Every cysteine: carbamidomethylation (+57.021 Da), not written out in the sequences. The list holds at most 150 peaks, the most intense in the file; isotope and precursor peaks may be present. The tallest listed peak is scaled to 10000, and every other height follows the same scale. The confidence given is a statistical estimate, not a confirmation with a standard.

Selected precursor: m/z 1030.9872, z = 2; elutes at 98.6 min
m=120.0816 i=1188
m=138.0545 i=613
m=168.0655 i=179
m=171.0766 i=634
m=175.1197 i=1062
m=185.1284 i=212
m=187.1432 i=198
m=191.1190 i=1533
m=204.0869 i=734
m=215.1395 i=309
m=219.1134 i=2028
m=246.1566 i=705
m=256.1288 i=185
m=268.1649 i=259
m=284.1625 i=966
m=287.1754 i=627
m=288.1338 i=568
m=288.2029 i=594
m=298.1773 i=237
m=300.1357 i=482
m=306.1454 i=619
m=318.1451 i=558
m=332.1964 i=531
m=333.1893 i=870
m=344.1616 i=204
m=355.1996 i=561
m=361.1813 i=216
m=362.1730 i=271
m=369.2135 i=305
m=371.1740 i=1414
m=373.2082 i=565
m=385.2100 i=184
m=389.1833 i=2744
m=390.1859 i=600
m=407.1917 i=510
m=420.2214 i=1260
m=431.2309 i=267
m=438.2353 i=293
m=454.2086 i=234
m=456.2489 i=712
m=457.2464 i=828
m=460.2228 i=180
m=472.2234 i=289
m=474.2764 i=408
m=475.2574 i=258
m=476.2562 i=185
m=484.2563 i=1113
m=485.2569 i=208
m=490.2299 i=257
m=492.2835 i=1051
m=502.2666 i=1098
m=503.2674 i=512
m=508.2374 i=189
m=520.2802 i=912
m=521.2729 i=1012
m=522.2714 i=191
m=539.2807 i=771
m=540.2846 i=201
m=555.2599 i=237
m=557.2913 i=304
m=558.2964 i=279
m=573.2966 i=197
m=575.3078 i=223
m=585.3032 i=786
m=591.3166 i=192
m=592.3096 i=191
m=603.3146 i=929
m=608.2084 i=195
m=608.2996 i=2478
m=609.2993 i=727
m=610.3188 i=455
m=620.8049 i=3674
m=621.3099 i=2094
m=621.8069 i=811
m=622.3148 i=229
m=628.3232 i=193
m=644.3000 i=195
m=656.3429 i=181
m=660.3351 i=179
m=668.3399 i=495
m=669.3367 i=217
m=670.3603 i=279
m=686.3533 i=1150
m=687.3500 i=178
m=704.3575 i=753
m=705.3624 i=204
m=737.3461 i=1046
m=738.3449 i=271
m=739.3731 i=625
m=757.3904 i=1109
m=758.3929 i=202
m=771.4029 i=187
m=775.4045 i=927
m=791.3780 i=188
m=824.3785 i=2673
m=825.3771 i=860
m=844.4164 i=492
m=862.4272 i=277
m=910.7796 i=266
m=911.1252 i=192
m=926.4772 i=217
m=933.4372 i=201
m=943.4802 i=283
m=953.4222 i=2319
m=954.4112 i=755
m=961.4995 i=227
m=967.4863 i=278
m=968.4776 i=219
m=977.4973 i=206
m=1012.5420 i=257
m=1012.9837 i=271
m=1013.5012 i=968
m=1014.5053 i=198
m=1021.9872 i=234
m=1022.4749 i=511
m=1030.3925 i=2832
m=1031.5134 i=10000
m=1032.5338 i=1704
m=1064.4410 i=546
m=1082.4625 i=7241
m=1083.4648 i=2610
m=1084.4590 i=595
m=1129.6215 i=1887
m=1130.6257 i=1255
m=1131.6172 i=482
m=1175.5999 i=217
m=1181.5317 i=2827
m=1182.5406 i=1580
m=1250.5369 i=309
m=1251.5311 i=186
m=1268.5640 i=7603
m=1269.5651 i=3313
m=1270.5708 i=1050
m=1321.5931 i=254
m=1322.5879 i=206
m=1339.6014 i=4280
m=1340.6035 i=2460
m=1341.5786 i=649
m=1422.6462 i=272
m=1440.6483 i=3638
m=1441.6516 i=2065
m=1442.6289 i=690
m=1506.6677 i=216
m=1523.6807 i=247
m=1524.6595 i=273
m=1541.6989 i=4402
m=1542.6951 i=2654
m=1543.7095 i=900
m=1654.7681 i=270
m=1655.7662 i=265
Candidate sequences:
- AFSTLTTASVEESESTSSAR (confident)
Modifications: none; Molecular formula: C84H137N23O37; Error: +2.6 ppm; Share of listed intensity explained: 59%; Protein: Lipopolysaccharide-responsive and beige-like anchor protein (LRBA, P50851); Order taken from the database: A1-F2
Fragment assignments:
y1	175.1197
y2	246.1566
y3	333.1893
y4	420.2214
y5	521.2729
y6	608.2996
y7	737.3461
y8	824.3785
y9	953.4222
y10	1082.4625
y11	1181.5317
y12	1268.5640
y13	1339.6014
y14	1440.6483
y15	1541.6989
y16	1654.7681
b2	219.1134
b3	306.1454
b4	407.1917
b5	520.2802
y13-H2O	1321.5931
y14-H2O	1422.6462
y15-H2O	1523.6807
y15-NH3	1524.6595
b3-H2O	288.1338
b4-H2O	389.1833
b5-H2O	502.2666
b6-H2O	603.3146
b7-H2O	704.3575
b8-H2O	775.4045
b9-H2O	862.4272
b10-H2O	961.4995
a2	191.1190
a5	492.2835
p-H2O(2+)	1021.9872
p-NH3(2+)	1022.4749
internal TL-CO	187.1432
internal TL	215.1395
imm(F)	120.0816
b4-H2O isotope	390.1859
b5-H2O isotope	503.2674
y5 isotope	522.2714
y6 isotope	609.2993
b7-H2O isotope	705.3624
y7 isotope	738.3449
y8 isotope	825.3771
y10 isotope	1083.4648
y10 2nd isotope	1084.4590
y11 isotope	1182.5406
y12 isotope	1269.5651
y12 2nd isotope	1270.5708
y13-H2O isotope	1322.5879
y13 isotope	1340.6035
y14 isotope	1441.6516
y15 isotope	1542.6951
y15 2nd isotope	1543.7095
y16 isotope	1655.7662

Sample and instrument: Source organism: Homo sapiens. These are HCD spectra.